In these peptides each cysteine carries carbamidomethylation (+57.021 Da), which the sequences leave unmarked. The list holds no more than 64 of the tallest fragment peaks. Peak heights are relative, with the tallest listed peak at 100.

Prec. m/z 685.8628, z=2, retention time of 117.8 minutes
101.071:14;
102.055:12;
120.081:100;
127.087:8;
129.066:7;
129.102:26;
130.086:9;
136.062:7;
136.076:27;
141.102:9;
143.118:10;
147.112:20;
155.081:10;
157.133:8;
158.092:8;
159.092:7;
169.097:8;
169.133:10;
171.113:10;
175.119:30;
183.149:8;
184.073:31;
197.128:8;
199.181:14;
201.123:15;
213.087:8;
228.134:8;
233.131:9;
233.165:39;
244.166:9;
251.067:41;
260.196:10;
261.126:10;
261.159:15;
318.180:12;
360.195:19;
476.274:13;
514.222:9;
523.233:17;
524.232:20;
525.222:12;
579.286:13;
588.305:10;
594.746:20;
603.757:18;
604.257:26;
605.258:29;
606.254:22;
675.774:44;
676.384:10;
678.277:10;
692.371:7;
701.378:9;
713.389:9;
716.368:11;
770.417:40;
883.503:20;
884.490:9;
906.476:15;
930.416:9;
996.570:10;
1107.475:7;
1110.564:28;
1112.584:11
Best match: IFGFTESISELK [secure]
Modified residues: none | Molecular formula: C64H99N13O20 | Calculated monoisotopic mass: 1369.7129 Da | Precursor error: -1.4 ppm | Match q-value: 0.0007 | Protein match: phosphoglucomutase (alpha-D-glucose-1,6-bisphosphate-dependent) (D9Q98_001983, A0A9D4TVC9) | Protein positions: 207-218 | Organism: Chlorella vulgaris
Annotated peaks:
101.071:14 [?];
102.055:12 [imm(E)];
120.081:100 [imm(F)];
127.087:8 [?];
129.066:7 [?];
129.102:26 [y1-H2O];
130.086:9 [y1-NH3];
136.062:7 [?];
136.076:27 [?];
141.102:9 [?];
143.118:10 [?];
147.112:20 [y1];
155.081:10 [?];
157.133:8 [?];
158.092:8 [?];
159.092:7 [?];
169.097:8 [?];
169.133:10 [?];
171.113:10 [?];
175.119:30 [?];
183.149:8 [?];
184.073:31 [?];
197.128:8 [?];
199.181:14 [?];
201.123:15 [?];
213.087:8 [?];
228.134:8 [?];
233.131:9 [?];
233.165:39 [a2];
244.166:9 [?];
251.067:41 [?];
260.196:10 [y2];
261.126:10 [?];
261.159:15 [b2];
318.180:12 [b3];
360.195:19 [?];
476.274:13 [y4];
514.222:9 [?];
523.233:17 [?];
524.232:20 [?];
525.222:12 [?];
579.286:13 [?];
588.305:10 [?];
594.746:20 [?];
603.757:18 [?];
604.257:26 [?];
605.258:29 [?];
606.254:22 [?];
675.774:44 [?];
676.384:10 [y6];
678.277:10 [?];
692.371:7 [?];
701.378:9 [?];
713.389:9 [?];
716.368:11 [?];
770.417:40 [?];
883.503:20 [?];
884.490:9 [?];
906.476:15 [y8];
930.416:9 [?];
996.570:10 [?];
1107.475:7 [?];
1110.564:28 [y10];
1112.584:11 [?]

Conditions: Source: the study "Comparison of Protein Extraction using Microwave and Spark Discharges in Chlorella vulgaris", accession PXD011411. In terms of species, the sample is from Chlorella vulgaris. Conditions of this sample: material: whole cells; treatment: spark discharge; extract: pellet; time: directly processed. The protease here was trypsin. Tandem mass spectra were obtained on Q Exactive by means of HCD fragmentation.